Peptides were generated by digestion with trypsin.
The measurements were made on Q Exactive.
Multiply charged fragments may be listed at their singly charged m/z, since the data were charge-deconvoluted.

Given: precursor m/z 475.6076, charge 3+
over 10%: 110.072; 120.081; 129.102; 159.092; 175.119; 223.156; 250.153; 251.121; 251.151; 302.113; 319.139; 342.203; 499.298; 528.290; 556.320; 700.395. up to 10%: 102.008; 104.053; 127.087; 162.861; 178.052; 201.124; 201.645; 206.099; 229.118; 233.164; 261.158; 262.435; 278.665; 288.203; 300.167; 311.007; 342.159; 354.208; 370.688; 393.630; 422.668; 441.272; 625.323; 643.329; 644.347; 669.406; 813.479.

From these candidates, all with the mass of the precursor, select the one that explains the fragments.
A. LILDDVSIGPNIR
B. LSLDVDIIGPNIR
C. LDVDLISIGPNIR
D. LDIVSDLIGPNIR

D fits best. For the b and y ions, the match counts are 7 for A, 9 for B, 8 for C and 11 for D.

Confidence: 99%
Fragment ions: {"y1+": 175.12, "a2+": 201.12, "b2+": 229.12, "y4++": 250.15, "y5++": 278.67, "y2+": 288.20, "b3+": 342.20, "b4+": 441.27, "y4+": 499.30, "y5+": 556.32, "b6-H2O+": 625.32, "b6+": 643.33, "y6+": 669.41}